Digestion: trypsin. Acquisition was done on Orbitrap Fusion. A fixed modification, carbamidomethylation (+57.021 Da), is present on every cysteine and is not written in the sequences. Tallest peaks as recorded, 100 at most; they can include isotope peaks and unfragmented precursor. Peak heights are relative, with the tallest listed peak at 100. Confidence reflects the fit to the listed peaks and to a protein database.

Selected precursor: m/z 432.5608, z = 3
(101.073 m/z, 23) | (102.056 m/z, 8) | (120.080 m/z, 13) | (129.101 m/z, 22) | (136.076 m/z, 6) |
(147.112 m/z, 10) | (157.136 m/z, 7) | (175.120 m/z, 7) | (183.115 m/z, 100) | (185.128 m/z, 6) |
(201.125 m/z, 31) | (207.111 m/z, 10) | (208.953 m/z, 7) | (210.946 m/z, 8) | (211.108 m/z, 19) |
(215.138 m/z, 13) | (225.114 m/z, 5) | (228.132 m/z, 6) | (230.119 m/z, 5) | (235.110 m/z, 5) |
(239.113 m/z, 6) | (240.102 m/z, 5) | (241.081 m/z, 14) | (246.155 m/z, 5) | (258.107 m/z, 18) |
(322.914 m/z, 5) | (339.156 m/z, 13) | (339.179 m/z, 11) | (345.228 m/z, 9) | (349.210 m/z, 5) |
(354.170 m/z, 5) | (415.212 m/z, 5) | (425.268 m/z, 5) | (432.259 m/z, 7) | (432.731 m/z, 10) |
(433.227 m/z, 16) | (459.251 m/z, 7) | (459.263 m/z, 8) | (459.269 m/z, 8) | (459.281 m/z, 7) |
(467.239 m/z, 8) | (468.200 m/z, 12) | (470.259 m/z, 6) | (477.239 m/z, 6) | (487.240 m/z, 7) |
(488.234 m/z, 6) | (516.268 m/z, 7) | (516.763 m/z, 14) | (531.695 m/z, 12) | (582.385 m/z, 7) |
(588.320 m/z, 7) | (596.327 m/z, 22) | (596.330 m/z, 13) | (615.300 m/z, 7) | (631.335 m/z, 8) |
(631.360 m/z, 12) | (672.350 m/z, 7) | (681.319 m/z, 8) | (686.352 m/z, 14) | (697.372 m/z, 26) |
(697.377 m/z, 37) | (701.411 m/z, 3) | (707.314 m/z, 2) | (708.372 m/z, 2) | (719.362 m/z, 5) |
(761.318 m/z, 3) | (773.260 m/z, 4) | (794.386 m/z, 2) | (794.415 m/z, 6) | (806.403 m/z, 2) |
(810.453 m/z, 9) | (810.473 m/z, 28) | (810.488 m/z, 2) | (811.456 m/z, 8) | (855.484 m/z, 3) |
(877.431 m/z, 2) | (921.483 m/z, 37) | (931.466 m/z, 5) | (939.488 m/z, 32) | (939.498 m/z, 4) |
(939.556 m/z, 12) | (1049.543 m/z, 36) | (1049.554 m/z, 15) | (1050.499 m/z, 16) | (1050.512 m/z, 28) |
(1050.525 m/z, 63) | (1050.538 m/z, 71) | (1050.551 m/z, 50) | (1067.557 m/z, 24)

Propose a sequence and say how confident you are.
EVQEITHNVAR
Confidence in the match: high

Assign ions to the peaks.
a1 = 102.056, y1 = 175.120, a2 = 201.125, b2-H2O = 211.108, y2 = 246.155, y3 = 345.228, y4 = 459.269, b4-H2O = 468.200, y8^2 = 470.259, b9-H2O^2 = 516.763, y5 = 596.327, y6 = 697.372, y7 = 810.453, y7 M+1 = 811.456, y8-H2O = 921.483, y8 = 939.498, y9-H2O = 1049.554, b9 = 1050.525, y9-NH3 = 1050.538, y9 = 1067.557

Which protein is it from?
Tektin (TEKT1, H2QC16, Pan troglodytes), residues 340 to 350.

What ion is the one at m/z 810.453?
Peak at m/z 810.453, assigned y7: the last 7 residues (ITHNVAR), charge 1+.